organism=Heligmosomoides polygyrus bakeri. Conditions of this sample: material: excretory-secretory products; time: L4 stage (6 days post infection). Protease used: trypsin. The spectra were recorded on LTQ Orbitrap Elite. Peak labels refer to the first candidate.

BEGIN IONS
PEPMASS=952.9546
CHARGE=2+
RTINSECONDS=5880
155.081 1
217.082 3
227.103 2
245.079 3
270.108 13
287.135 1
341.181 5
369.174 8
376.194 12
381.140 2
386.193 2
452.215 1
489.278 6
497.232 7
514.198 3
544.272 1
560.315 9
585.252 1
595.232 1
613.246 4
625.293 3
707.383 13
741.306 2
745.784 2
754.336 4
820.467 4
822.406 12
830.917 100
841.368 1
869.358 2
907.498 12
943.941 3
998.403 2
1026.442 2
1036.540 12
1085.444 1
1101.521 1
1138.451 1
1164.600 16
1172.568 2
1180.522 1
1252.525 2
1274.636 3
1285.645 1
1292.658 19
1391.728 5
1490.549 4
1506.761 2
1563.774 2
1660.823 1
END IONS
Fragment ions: 376.194 is y3 +NSR; 489.278 is y4 +I; 560.315 is y5 +A; 707.383 is y6 +F; 820.467 is y7 +I; 907.498 is y8 +S; 1036.540 is y9 +E; 1164.600 is y10 +Q; 1292.658 is y11 +Q; 1391.728 is y12 +V; 1506.761 is y13 +D; 1563.774 is y14 +G; 1660.823 is y15 +P; 830.917 is y15^2; 245.079 is b2 +DE; 613.246 is b6; 741.306 is b7 +Q; 869.358 is b8 +Q; 998.403 is b9 +E; 1085.444 is b10 +S; 1274.636 is y11-18; 822.406 is y15-17^2; 381.140 is b4-18; 595.232 is b6-18; 217.082 is a2; 585.252 is a6; 841.368 is a8; 943.941 is precursor-18^2; 155.081 is internal-PG; 227.103 is internal-EP; 270.108 is internal-PGD; 369.174 is internal-PGDV; 497.232 is internal-PGDVQ; 625.293 is internal-PGDVQQ
Ranking:
1. DEPGDVQQESIFAINSR, very strong, 99%
Modified residues: none
Calculated mass: 1903.8912 Da
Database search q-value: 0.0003
Precursor neutral mass: 1903.895 Da
Order not fixed by the main ion series: D1-E2, N15-R17